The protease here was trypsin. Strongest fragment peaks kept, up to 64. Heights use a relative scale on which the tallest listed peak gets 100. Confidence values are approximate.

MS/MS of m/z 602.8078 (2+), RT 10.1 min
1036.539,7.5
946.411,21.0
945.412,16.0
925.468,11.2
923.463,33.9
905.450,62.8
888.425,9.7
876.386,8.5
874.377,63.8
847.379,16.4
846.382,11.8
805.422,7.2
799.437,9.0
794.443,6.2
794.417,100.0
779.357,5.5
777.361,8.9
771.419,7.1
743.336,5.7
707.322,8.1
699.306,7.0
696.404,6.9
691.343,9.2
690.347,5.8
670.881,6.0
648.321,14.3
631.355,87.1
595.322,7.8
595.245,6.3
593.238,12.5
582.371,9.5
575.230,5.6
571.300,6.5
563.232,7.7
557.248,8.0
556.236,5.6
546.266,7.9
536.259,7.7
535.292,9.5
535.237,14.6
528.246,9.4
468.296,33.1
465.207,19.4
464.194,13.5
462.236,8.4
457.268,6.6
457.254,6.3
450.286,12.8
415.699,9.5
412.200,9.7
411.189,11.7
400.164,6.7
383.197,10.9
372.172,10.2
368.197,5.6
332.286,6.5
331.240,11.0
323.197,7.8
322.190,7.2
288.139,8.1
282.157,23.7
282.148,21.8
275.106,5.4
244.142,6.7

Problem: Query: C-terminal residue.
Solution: That is lysine (K).

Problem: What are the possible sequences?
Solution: [-17.0265]-QGLEYYHALK - 99%

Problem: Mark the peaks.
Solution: 331.240 [y3], 468.296 [y4], 631.355 [y5], 794.417 [y6], 923.463 [y7], 462.236 [y7^2], 1036.539 [y8], 282.148 [b3], 411.189 [b4], 874.377 [b7], 945.412 [b8], 450.286 [y4-18], 905.450 [y7-18], 556.236 [b5-18], 464.194 [b8-18^2], 846.382 [a7], 322.190 [int(HAL)], 593.238 [int(EYYH)]

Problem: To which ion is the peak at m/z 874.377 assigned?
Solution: Ion b7 is the peak at m/z 874.377: the first 7 residues (QGLEYYH), charge 1+.